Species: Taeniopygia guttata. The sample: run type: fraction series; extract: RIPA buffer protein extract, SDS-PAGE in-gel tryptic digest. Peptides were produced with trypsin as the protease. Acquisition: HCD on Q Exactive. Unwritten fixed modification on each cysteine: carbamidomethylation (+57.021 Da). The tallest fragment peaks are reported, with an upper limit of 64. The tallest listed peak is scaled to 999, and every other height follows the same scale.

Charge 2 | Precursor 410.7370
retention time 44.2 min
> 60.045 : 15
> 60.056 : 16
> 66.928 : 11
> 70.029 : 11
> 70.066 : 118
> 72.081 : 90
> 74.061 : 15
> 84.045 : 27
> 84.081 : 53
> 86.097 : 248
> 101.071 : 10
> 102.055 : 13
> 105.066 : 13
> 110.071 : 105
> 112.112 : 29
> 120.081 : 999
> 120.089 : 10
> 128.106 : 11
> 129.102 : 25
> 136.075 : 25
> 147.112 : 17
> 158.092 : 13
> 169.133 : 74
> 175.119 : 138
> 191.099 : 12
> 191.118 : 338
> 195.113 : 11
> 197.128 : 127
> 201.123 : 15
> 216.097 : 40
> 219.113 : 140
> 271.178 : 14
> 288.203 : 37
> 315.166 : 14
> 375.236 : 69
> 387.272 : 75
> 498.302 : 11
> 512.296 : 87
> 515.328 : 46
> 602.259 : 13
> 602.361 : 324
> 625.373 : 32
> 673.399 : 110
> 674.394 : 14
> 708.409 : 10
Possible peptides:
* FASQVLR	confident, 99%
Mods: none
Precursor error: -1.0 ppm
Matched intensity: 74%
Backbone bonds with an ion: 6 of 6
Source protein: Cytochrome b-c1 complex subunit 8 (LOC100231893, H0YPJ5)
Position in protein: 42-48
Taxon: Taeniopygia guttata
Residues the ladder does not order: none
Peak annotations: 60.045 S immonium, 72.081 V immonium, 84.045 Q-NH3 immonium, 86.097 L/I immonium, 101.071 Q immonium, 120.081 F immonium, 158.092 y(1)-NH3, 175.119 y(1), 191.118 a(2), 216.097 internal-SQ, 219.113 b(2), 271.178 y(2)-NH3, 288.203 y(2), 315.166 internal-SQV, 387.272 y(3), 498.302 y(4)-NH3, 515.328 y(4), 602.361 y(5), 673.399 y(6)